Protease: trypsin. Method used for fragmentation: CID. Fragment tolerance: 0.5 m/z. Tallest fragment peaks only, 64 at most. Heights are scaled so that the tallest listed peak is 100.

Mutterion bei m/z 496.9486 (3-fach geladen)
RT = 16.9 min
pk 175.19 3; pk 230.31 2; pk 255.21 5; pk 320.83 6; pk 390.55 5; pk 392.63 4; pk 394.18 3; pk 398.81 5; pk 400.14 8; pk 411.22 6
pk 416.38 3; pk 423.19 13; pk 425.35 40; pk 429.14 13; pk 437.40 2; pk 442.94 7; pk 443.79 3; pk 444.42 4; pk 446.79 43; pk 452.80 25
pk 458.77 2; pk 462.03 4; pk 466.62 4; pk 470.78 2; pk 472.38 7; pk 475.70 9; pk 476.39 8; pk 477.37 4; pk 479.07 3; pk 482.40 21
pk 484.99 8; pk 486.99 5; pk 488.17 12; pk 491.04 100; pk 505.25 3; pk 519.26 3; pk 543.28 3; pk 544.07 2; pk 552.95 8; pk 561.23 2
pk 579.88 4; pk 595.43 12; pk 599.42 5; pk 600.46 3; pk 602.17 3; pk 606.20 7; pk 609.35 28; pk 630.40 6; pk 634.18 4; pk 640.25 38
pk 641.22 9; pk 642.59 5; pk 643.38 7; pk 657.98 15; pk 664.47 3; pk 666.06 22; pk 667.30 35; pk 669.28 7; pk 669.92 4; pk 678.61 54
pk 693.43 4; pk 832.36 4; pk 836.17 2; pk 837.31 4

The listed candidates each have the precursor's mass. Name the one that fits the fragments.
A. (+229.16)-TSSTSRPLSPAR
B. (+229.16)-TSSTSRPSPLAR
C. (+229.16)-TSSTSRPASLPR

(+229.16)-TSSTSRPASLPR, candidate C.

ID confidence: 0.99
Fragment annotation: y1 (175.19), y6^2 (320.83), y7^2 (398.81), b6^2 (425.35), y4 (472.38), parent-H2O^3 (491.04), b3 (505.25), y5 (543.28), y11^2 (579.88), b4 (606.20), b10^2 (609.35), y6 (640.25), y6 M+1 (641.22), b11^2 (657.98), b5 (693.43)